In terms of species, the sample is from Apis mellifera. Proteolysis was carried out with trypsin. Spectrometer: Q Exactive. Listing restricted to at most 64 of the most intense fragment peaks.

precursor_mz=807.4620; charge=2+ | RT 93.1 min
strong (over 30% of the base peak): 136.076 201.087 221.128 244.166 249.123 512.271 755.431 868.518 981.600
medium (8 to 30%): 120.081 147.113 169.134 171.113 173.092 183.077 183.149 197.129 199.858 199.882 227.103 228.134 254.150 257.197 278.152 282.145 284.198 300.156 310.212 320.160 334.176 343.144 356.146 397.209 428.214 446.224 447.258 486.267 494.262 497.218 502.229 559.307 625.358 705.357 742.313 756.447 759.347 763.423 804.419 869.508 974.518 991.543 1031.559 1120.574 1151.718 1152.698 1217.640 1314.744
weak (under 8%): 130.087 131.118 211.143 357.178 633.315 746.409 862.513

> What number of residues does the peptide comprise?
The peptide has 15 residues.

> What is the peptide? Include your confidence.
1. EAVYGLLIPVLSDPK | 99%

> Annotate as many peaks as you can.
y(1)-NH3 = 130.09, Y immonium = 136.08, y(1) = 147.11, a(2) = 173.09, b(2)-H2O = 183.08, b(2) = 201.09, y(2) = 244.17, b(3)-H2O = 282.15, GLL internal = 284.20, b(3) = 300.16, IPV internal = 310.21, VYG internal = 320.16, AVY internal = 334.18, y(4)-H2O = 428.21, y(4) = 446.22, YGLL internal = 447.26, b(5)-H2O = 502.23, PVLSD internal = 512.27, y(5) = 559.31, b(7) = 746.41, y(7) = 755.43, y(8) = 868.52, y(9) = 981.60

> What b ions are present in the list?
b2, b3 and b7.